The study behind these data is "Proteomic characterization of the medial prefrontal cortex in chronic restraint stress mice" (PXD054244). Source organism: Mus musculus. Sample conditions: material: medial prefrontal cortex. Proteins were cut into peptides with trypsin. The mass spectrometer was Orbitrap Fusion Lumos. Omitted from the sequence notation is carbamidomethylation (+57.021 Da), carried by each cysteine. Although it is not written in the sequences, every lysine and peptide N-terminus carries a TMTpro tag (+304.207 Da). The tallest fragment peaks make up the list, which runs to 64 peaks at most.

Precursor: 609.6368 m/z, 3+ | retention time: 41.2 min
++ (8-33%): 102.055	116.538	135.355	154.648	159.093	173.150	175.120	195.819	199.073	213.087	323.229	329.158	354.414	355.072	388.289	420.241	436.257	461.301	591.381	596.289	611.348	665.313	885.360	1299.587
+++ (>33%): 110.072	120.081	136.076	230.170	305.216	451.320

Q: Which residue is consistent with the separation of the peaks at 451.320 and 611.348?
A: That is a gap of 160.028, so it matches cysteine (C) with carbamidomethylation (residue mass 160.031).

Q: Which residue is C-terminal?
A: Lysine (K)

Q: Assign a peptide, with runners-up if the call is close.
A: MCCELAFCK, probability 0.99

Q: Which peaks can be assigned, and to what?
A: 451.320 (y1), 611.348 (y2), 436.257 (b1), 596.289 (b2), 885.360 (b4), 102.055 (Imm-E), 120.081 (Imm-F), 305.216 (whole tag)

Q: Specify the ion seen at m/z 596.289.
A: Peak at m/z 596.289, assigned b2: the first 2 residues (MC), charge 1+.